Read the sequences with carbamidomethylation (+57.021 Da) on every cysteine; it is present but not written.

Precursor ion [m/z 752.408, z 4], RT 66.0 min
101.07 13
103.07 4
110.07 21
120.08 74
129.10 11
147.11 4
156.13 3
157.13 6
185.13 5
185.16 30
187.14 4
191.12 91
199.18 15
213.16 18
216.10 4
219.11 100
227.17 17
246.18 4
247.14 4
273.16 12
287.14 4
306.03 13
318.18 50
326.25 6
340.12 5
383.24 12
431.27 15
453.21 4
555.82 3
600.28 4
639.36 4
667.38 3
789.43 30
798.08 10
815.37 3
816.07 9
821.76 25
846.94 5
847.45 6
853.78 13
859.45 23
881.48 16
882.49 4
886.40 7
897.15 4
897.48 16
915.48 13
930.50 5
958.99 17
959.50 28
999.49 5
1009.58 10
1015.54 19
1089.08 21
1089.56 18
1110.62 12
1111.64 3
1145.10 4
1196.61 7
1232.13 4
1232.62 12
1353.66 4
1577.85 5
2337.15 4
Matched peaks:
| m/z | ion |
|---|---|
| 147.11 | y1 +K |
| 246.18 | y2 +V |
| 383.24 | y3 +H |
| 639.36 | y5 +QQ |
| 881.48 | y7 +EL |
| 1009.58 | y8 +K |
| 1110.62 | y9 +T |
| 555.82 | y9++ |
| 1577.85 | y13 |
| 789.43 | y13++ |
| 846.94 | y14++ +D |
| 915.48 | y15++ +H |
| 958.99 | y16++ +S |
| 1015.54 | y17++ +L |
| 1089.08 | y18++ +F |
| 1196.61 | y20++ +SQ |
| 798.08 | y20+++ |
| 1232.13 | y21++ +A |
| 821.76 | y21+++ |
| 859.45 | y22+++ +L |
| 897.15 | y23+++ +I |
| 219.11 | b2 +AF |
| 318.18 | b3 +V |
| 431.27 | b4 +I |
| 129.10 | y1-H2O |
| 667.38 | y11-H2O++ |
| 191.12 | a2 |
| 157.13 | internal LA-CO |
| 185.13 | internal LA |
| 185.16 | internal VI-CO |
| 199.18 | internal IL-CO |
| 213.16 | internal VI |
| 216.10 | internal SQ |
| 227.17 | internal IL |
| 247.14 | internal FV |
| 326.25 | internal VIL |
| 340.12 | internal SHD |
| 453.21 | internal LSHD |
| 101.07 | imm. Q |
| 110.07 | imm. H |
| 120.08 | imm. F |
| 959.50 | y16++ 13C |
Ranking:
#1 AFVILASQFLSHDPEQLTKELQQHVK: 0.99
Share of listed intensity explained: 83%
Bonds covered: 18 of 25
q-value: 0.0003
Species: Homo sapiens
Measured neutral mass: 3005.603 Da

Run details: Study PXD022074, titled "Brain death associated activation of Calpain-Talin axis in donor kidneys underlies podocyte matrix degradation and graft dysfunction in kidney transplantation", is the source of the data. Species sampled: Homo sapiens. Sample conditions: run type: fraction series; material: kidney cortex biopsy, pooled; fraction: gel slice 12. Protease: trypsin. The spectra were recorded on Q Exactive HF.